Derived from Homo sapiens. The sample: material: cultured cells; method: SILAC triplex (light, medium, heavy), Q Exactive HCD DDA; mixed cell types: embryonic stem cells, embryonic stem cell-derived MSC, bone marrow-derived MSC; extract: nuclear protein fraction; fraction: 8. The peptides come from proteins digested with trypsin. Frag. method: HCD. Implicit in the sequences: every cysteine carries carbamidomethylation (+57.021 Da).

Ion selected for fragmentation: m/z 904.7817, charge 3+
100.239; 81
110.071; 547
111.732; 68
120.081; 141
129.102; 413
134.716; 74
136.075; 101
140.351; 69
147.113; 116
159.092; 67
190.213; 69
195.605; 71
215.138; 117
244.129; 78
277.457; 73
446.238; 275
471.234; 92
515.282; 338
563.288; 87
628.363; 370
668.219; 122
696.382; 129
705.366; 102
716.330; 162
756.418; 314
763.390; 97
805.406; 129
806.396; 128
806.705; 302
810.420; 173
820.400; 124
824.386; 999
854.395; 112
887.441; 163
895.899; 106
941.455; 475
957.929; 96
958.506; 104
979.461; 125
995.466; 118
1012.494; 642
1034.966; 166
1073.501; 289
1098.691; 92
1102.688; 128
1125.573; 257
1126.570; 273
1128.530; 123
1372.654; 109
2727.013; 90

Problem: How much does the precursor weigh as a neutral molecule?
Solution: With 1.00728 as the proton mass, (m/z − 1.00728) × 3 = 2711.323 Da.

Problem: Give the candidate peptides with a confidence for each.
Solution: KDSALIQMADGNQSQLAMNHLNGQK (almost certain, 99%)

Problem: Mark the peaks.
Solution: y1 147.113, y4 446.238, y6 696.382, y7 810.420, y8 941.455, y8(2+) 471.234, y9 1012.494, y10 1125.573, y10(2+) 563.288, y15(2+) 820.400, b2 244.129, b5 515.282, b6 628.363, b7 756.418, b9 958.506, b13 1372.654, y1-H2O 129.102, y9-NH3 995.466, imm. H 110.071, y10 isotope 1126.570

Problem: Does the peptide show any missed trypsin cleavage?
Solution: 1 missed, following K1.

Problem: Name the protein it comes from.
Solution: Polypyrimidine tract-binding protein 2 (PTBP2, Q9UKA9), residues 375 to 399.

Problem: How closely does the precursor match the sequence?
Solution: The calculated m/z comes out at 904.7779, for an error of +4.2 ppm.